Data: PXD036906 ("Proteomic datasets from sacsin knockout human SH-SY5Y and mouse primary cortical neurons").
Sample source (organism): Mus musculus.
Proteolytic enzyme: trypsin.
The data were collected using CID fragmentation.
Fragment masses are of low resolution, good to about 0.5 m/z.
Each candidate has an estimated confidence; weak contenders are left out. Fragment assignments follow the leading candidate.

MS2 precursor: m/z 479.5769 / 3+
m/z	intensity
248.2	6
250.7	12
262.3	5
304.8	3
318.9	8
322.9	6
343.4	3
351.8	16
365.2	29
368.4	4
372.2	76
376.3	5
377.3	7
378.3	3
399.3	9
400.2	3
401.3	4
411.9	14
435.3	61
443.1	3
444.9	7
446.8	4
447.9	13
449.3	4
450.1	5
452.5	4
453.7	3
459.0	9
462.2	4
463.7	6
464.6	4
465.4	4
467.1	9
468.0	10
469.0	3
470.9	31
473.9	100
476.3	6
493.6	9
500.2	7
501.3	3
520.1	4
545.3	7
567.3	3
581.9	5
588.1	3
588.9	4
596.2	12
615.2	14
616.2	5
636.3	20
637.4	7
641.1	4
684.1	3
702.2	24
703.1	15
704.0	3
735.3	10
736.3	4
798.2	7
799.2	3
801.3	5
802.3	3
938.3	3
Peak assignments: 399.3 [y(3)], 500.2 [y(4)], 250.7 [y(4)(2+)], 615.2 [y(5)], 702.2 [y(6)], 351.8 [y(6)(2+)], 801.3 [y(7)], 401.3 [y(7)(2+)], 377.3 [b(1)], 476.3 [b(2)], 636.3 [b(3)], 318.9 [b(3)(2+)], 735.3 [b(4)], 411.9 [b(5)(2+)], 473.9 [precursor-H2O(3+)], 400.2 [y(3) M+1], 501.3 [y(4) M+1], 616.2 [y(5) M+1], 637.4 [b(3) M+1], 736.3 [b(4) M+1], 802.3 [y(7) M+1]
Best match: [TMT6plex]-FVC[Carbamidomethyl]VSDTHSR - 99%
Mods: a TMT 6/10/11-plex tag on the N-terminus and carbamidomethylation on C3
Elemental formula: C58[13C]4H98N17[15N]O19S
Share of listed intensity explained: 41%
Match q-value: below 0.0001
Taxon: Mus musculus
Precursor neutral mass: 1435.709 Da